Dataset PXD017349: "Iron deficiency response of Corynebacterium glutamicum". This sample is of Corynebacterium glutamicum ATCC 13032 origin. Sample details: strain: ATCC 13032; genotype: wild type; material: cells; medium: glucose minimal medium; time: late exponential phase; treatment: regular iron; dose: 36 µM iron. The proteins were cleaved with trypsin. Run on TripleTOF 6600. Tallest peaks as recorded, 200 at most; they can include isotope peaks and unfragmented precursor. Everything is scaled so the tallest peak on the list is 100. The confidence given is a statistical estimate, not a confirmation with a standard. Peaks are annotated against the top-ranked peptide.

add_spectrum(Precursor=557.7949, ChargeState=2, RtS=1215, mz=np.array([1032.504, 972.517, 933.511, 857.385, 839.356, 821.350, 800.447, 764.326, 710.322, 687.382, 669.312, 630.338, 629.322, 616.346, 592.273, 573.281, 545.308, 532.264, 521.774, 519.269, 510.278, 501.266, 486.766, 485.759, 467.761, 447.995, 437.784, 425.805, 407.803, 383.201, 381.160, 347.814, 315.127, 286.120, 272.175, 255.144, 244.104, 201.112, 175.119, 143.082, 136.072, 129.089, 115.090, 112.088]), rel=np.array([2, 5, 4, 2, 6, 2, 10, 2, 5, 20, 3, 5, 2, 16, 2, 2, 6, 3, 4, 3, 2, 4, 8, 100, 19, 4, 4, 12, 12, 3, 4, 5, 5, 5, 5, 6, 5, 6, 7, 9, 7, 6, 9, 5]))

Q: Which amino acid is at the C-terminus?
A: It is arginine (R).

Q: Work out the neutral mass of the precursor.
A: 1113.575 Da [(m/z − 1.00728) × 2].

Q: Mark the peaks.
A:
175.119: y1 +R
272.175: y2 +P
545.308: y5 +TTA
616.346: y6 +A
687.382: y7 +A
972.517: y10 +GDI
143.082: b2 +AA
315.127: b4 +GD
255.144: y2-NH3
112.088: immonium R-NH3

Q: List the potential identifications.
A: AAGDIAATTAPR (0.99)